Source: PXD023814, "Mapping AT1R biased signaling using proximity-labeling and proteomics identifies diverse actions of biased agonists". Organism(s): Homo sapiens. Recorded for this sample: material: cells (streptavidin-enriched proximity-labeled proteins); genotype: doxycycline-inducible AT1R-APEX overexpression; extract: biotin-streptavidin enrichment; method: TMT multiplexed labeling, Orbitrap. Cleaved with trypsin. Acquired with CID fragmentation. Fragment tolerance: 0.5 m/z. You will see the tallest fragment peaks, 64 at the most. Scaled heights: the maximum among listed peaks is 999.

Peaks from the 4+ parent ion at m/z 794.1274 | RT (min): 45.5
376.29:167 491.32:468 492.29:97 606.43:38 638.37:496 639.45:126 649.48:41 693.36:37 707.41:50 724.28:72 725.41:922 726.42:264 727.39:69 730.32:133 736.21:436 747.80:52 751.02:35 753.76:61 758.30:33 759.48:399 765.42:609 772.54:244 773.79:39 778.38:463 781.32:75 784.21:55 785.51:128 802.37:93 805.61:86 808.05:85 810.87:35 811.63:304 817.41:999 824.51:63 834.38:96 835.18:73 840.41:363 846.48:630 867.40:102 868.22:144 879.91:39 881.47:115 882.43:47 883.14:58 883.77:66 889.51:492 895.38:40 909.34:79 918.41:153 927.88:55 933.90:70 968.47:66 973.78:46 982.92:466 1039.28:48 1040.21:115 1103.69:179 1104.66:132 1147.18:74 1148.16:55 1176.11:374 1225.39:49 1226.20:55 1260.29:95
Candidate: (+229.16)-M(+15.99)WFDNQIHEADTTENQSGVSFDK(+229.16) (95%)
Elemental formula: C132[13C]8H207N33[15N]2O47S | Share of listed intensity explained: 37% | Bond coverage: 11 of 22 | Protein match: Sodium/potassium-transporting ATPase subunit alpha-1 (ATP1A1, P05023) | Residues: 391-413 | Protein's organism: Homo sapiens | Precursor neutral mass: 3172.480 Da | Residues the ladder does not order: M1-A10, D11-T12, N15-Q16
Ion assignments:
376.29 → y1
491.32 → y2
492.29 → y2 13C
638.37 → y3
639.45 → y3 13C
707.41 → y4-H2O
725.41 → y4
726.42 → y4 13C
759.48 → b10²⁺
808.05 → b11-H2O²⁺
824.51 → y5
867.40 → b12²⁺
881.47 → y6
882.43 → y6 13C
918.41 → b13²⁺
968.47 → y7
982.92 → b14²⁺
1103.69 → b16²⁺
1147.18 → b17²⁺